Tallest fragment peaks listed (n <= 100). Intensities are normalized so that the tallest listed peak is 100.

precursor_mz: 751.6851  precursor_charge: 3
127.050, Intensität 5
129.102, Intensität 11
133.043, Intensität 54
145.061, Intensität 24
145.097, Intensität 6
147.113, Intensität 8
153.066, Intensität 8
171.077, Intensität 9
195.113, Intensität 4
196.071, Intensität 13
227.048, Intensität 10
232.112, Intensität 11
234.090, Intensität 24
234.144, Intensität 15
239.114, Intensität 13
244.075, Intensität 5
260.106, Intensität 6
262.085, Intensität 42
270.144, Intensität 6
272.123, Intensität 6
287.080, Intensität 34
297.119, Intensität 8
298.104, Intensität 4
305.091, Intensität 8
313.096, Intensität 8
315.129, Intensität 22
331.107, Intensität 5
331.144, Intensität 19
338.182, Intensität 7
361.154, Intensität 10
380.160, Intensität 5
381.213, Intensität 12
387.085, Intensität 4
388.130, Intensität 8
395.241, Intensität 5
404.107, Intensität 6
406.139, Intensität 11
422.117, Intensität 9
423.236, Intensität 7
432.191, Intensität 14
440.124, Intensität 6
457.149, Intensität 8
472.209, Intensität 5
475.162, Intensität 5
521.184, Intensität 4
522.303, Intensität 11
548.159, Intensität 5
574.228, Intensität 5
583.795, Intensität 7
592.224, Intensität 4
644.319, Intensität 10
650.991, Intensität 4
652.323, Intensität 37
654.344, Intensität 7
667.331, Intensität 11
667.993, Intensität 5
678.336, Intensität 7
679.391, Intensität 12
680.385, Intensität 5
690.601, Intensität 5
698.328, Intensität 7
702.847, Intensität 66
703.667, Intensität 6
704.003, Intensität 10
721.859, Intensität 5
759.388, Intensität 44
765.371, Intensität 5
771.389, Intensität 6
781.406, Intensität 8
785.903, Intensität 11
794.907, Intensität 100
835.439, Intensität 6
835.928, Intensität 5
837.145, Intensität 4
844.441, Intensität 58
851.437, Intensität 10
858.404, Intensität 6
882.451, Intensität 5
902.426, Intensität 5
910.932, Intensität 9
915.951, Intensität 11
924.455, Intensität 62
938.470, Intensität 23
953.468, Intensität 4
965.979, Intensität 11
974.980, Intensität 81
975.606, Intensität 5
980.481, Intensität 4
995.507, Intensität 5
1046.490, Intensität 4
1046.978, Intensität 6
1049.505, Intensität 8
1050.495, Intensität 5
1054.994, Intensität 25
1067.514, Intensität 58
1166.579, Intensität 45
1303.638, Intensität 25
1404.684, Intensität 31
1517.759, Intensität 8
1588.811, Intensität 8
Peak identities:
mz,ion
129.10,y1-18
133.04,immonium C(cam)
145.06,b1
147.11,y1
232.11,internal C(cam)V-28
234.09,internal C(cam)T-28
234.14,y2
239.11,internal TH
244.08,internal C(cam)T-18
260.11,internal C(cam)V
262.09,internal C(cam)T
287.08,b2-18
305.09,b2
331.14,internal C(cam)VA
338.18,internal THV
361.15,internal TC(cam)V
381.21,y3
388.13,b3-18
404.11,internal C(cam)TC(cam)-18
406.14,b3
422.12,internal C(cam)TC(cam)
423.24,internal AITH
432.19,internal TC(cam)VA
521.18,internal C(cam)TC(cam)V
548.16,b4-18
583.80,y11^2
652.32,y12^2
679.39,y6
702.85,y13^2
703.67,y19^3
704.00,y19^3 M+1
759.39,y14^2
785.90,y15-18^2
794.91,y15^2
835.44,y16-18^2
835.93,y16-17^2
844.44,y16^2
851.44,y8
915.95,y17-17^2
924.46,y17^2
938.47,y9
965.98,y18-18^2
974.98,y18^2
1046.49,y19-17^2
1049.51,y10-18
1054.99,y19^2
1067.51,y10
1166.58,y11
1303.64,y12
1404.68,y13
1517.76,y14
1588.81,y15
Proposed peptides:
1) (carb)-TC(cam)TC(cam)VAITHVESGDRAAFSK (confidence 0.75)
2) anything else (confidence 0.25)

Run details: Material from Trichoplusia ni was analysed. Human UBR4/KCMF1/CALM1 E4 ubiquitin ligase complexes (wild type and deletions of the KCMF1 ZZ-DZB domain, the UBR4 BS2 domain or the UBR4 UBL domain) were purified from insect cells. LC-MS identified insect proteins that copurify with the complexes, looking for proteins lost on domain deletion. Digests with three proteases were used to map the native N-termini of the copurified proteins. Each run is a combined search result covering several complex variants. The sample: strain: High Five cells; material: purified recombinant human UBR4/KCMF1/CALM1 complex with copurified insect proteins; extract: HisTrap affinity and size-exclusion purification. Proteins were digested with trypsin. Peptides were fragmented with HCD and the spectra were recorded on Orbitrap Exploris 480.